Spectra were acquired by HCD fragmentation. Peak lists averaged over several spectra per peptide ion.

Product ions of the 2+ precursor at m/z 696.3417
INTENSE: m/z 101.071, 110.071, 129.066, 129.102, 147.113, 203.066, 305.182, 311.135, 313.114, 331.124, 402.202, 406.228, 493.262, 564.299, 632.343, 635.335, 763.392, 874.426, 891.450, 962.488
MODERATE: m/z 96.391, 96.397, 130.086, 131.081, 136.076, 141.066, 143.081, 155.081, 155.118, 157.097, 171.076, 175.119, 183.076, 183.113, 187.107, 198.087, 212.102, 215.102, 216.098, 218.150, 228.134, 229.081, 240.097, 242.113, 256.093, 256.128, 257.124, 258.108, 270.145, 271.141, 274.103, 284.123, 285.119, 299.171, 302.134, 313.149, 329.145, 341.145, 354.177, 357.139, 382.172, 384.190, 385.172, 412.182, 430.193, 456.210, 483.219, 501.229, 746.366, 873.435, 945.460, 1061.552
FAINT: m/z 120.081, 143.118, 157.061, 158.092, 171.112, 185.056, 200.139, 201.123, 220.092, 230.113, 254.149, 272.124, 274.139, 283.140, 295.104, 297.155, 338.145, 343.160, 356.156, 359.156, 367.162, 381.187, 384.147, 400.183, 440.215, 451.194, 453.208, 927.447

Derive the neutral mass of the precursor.
Taking the proton mass 1.00728 off the m/z and then multiplying by 2 gives 1390.669 Da.

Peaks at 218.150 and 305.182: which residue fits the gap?
The difference is 87.032, which corresponds to serine (S), residue mass 87.032.

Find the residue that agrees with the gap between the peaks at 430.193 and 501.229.
The interval measures 71.036 and matches alanine (A), residue mass 71.037.

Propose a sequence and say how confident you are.
GASDVAQQAASTSAK [0.99]

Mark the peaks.
a2 (101.071), b2 (129.066), y1-H2O (129.102), y1-NH3 (130.086), internal AA (143.081), internal VA-CO (143.118), y1 (147.113), internal VA (171.112), internal SD-H2O (185.056), internal DV-CO (187.107), b3-H2O (198.087), y2-H2O (200.139), y2-NH3 (201.123), internal SD (203.066), internal AAS-H2O (212.102), internal DV (215.102), b3 (216.098), y2 (218.150), internal AAS (230.113), internal ASD-H2O (256.093), internal QQ (257.124), internal QAA (271.141), internal ASD (274.103), internal SDV-H2O (284.123), internal VAQ (299.171), internal SDV (302.134), y3 (305.182), b4-H2O (313.114), b4 (331.124), a5 (402.202), y4 (406.228), b5-H2O (412.182), b5 (430.193), b6-H2O (483.219), y5 (493.262), b6 (501.229), y6 (564.299), y7 (635.335), y8-NH3 (746.366), y8 (763.392), y9-H2O (873.435), y9-NH3 (874.426), y9 (891.450), y10-NH3 (945.460), y10 (962.488), y11 (1061.552)